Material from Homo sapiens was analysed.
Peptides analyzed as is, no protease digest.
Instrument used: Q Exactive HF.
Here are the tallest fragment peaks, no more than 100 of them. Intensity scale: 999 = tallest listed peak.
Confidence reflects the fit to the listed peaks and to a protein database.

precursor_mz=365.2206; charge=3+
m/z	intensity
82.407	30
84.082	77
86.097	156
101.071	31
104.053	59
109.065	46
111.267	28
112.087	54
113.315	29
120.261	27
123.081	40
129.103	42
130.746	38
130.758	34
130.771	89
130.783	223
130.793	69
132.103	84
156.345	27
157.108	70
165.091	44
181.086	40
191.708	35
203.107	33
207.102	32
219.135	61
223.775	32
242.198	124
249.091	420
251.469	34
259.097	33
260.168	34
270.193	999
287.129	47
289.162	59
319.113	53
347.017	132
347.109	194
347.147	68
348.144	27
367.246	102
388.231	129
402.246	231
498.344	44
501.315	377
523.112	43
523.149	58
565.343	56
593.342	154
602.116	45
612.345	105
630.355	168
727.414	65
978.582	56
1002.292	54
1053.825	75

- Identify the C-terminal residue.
  Leucine or isoleucine (L/I)

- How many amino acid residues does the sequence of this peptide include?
  Number of residues: 9.

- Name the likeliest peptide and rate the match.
  1) RLPPEVNRI (confident)

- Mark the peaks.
  132.103 (y1); 402.246 (y3); 501.315 (y4); 630.355 (y5); 727.414 (y6); 270.193 (b2); 367.246 (b3); 593.342 (b5); 612.345 (y5-H2O); 242.198 (a2); 565.343 (a5); 86.097 (L/I immonium); 112.087 (R-NH3 immonium)

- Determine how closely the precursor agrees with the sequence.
  Compared with the calculated m/z (365.2207), the error amounts to -0.4 ppm.